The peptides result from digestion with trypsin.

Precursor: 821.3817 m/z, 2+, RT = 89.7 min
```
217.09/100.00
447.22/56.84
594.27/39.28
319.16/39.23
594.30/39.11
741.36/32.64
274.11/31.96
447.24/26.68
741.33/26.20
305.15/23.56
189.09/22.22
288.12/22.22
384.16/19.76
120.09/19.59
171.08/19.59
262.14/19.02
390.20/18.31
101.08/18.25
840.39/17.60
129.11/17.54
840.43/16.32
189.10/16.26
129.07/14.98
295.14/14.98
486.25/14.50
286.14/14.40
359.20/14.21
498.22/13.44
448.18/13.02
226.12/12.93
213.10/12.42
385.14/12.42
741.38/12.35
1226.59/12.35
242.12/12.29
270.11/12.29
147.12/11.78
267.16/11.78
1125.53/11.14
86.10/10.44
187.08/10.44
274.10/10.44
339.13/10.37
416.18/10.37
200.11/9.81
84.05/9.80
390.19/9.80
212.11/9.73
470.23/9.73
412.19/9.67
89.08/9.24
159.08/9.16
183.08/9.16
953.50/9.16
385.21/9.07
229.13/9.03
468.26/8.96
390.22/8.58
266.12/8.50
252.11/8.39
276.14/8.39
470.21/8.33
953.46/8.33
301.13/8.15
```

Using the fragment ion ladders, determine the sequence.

Precursor neutral mass is 1640.749 Da (m/z 821.3817, charge state 2+).

y ladder (C-terminus first), start = water + proton (19.018):
y2 262.14: +243.12 = a gap consistent with D + K, or R + S
y3 319.16: +57.02 = G
y4 390.20: +71.04 = A
y5 447.22: +57.02 = G
y6 594.30: +147.08 = F
y7 741.36: +147.06 = F
y8 840.43: +99.07 = V
y9 953.50: +113.07 = L/I
y11 1125.53: +172.03 = a gap consistent with D + G
y12 1226.59: +101.06 = T
MH+ exceeds the last y ion by 415.17, corresponding to an open gap

b series | from N-terminus | start H+ (1.007):
b2 217.09: +216.08 = a gap consistent with D + T, or E + S
b3 288.12: +71.03 = A
b4 416.18: +128.06 = Q

What the steps support is <gap 216.08>AQT<gap 172.03>LVFFGAG<gap 243.12>; they leave the rest open. Mass does not tell L from I, so L stands for either.

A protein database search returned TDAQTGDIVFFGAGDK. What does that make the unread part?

- TD: calculated 216.075, observed 216.08
- GD: calculated 172.048, observed 172.03
- DK: calculated 243.122, observed 243.12
Total: 1640.768 Da calculated, 1640.749 Da from the precursor.

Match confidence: 99%
Fragment matches: a2 189.09 | b2 217.09 | y2 262.14 | b3-H2O 270.11 | internal TGD 274.10 | internal FGA 276.14 | internal GDI 286.14 | b3 288.12 | internal FF 295.14 | y3 319.16 | internal GDIV 385.21 | y4 390.20 | y8-NH3²⁺ 412.19 | b4 416.18 | y5 447.22 | y9-H2O²⁺ 468.26 | y6 594.30 | y7 741.36 | y8 840.43 | y9 953.50 | y11 1125.53 | y12 1226.59